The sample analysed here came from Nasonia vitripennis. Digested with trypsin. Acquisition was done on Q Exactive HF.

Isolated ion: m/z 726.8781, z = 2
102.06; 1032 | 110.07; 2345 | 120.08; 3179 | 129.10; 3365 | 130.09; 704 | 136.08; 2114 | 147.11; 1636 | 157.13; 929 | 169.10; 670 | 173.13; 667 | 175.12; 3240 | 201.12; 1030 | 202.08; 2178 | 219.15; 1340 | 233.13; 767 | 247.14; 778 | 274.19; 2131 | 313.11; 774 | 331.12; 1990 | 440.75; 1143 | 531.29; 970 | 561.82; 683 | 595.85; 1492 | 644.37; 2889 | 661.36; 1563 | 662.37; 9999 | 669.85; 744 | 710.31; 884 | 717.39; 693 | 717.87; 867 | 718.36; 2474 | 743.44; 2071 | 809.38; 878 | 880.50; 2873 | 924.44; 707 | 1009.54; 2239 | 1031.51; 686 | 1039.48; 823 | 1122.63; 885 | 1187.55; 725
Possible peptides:
1. NSELEHVLQEVR [near certain]
Modified residues: none; Calculated mass: 1451.7369 Da; Precursor error: +3.3 ppm; Matched intensity: 50%; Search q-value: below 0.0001; Observed mass: 1451.742 Da
Peak identities: {"175.12": "y(1)", "274.19": "y(2)", "531.29": "y(4)", "644.37": "y(5)", "743.44": "y(6)", "880.50": "y(7)", "440.75": "y(7) 2+", "1009.54": "y(8)", "1122.63": "y(9)", "561.82": "y(9) 2+", "669.85": "y(11) 2+", "202.08": "b(2)", "331.12": "b(3)", "710.31": "b(6)", "809.38": "b(7)", "313.11": "b(3)-H2O", "717.87": "parent-H2O 2+", "718.36": "parent-NH3 2+", "102.06": "imm. E", "110.07": "imm. H"}